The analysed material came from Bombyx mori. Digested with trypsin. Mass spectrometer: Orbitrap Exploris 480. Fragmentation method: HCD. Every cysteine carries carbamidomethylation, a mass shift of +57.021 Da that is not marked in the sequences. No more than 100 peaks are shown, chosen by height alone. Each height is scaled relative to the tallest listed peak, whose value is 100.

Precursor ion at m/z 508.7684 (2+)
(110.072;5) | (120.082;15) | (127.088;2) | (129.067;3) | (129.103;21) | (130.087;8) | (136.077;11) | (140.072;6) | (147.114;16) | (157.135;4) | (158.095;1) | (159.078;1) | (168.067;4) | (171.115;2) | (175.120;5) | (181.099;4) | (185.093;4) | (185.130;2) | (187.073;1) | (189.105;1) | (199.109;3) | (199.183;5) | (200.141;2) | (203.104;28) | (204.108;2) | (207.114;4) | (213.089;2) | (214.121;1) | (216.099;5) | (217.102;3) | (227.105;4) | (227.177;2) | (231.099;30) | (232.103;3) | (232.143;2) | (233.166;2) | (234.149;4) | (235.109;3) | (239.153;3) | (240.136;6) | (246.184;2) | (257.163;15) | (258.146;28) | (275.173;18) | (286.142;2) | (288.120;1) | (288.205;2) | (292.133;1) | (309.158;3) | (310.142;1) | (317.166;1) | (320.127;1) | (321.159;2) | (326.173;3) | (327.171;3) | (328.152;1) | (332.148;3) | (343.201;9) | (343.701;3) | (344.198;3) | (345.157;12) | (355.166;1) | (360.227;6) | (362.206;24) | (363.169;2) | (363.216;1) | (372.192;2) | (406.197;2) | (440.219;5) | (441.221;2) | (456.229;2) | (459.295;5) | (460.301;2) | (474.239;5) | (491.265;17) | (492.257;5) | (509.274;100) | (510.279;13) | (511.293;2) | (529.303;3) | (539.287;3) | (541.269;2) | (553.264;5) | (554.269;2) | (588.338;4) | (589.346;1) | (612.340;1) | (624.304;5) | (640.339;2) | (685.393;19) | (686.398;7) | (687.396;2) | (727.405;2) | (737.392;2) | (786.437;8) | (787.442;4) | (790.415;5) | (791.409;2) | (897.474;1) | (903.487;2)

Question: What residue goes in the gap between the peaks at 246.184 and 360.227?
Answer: That is a gap of 114.043, so it matches asparagine (N) (residue mass 114.043).

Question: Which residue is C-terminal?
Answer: Lysine, written K.

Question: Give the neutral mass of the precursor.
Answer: Take the m/z, subtract 1.00728, multiply what remains by 2, and you get 1015.522 Da.

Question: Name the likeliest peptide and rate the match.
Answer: TETPEVNVK
Reliability: near certain
Alternatives: none close

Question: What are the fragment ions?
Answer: b2+ (231.099); a2+ (203.104); y1-H2O+ (129.103); y6+ (685.393); y1+ (147.114); y6++ (343.201); y7+ (786.437); y1-NH3+ (130.087); y6+ isotope (686.398); y3+ (360.227); internal PEVN (440.219); y4+ (459.295); y5+ (588.338); y7+ isotope (787.442); internal PEVNV (539.287); y6++ isotope (343.701); internal PEV (326.173); b3+ (332.148); b2+ isotope (232.103); b2-H2O+ (213.089); a2+ isotope (204.108); y2+ (246.184); y6+ 2nd isotope (687.396); internal PEVN isotope (441.221); y4+ isotope (460.301); internal ETP-H2O (310.142); y8-H2O+ (897.474); internal ETP (328.152); y5+ isotope (589.346)

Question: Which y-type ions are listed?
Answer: y1, y2, y3, y4, y5, y6 and y7.

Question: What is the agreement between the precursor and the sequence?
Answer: The m/z should be 508.7666 in theory, so the error is +3.6 ppm.